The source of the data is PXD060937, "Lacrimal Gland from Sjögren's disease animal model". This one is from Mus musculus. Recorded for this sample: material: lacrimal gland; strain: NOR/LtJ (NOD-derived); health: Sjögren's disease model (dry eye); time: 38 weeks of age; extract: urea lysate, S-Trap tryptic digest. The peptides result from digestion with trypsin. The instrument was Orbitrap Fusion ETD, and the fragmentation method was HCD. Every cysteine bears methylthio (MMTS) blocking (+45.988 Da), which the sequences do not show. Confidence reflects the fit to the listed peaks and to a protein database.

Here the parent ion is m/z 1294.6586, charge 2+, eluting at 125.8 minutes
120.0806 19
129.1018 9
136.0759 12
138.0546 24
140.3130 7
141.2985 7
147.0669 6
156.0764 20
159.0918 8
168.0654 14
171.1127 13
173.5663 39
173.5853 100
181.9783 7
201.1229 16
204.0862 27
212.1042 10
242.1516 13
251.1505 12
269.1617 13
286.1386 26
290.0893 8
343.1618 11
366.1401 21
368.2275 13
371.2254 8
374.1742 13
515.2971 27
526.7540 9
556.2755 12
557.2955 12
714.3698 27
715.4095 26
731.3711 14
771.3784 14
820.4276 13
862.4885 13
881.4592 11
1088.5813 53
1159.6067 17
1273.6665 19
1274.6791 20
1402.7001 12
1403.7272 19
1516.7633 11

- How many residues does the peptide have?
  23 residues long.

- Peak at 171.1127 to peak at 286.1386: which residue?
  With a residue mass of 115.0269, aspartate (D) matches the gap of 115.0259.

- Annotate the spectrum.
  m/z 120.0806: F immonium
m/z 156.0764: y1
m/z 171.1127: b2
m/z 251.1505: y2-H2O
m/z 269.1617: y2
m/z 286.1386: b3
m/z 343.1618: internal LND
m/z 368.2275: y3
m/z 515.2971: y4
m/z 715.4095: y6
m/z 731.3711: b7
m/z 862.4885: y7
m/z 1088.5813: y9
m/z 1159.6067: y10
m/z 1273.6665: y11
m/z 1274.6791: y11 isotope
m/z 1402.7001: y12

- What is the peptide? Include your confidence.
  {"GLDLQGFLNDLENAPEFSIFVLH": "confident, 99%"}

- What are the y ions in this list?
  y1, y2, y3, y4, y6, y7, y9, y10, y11 and y12.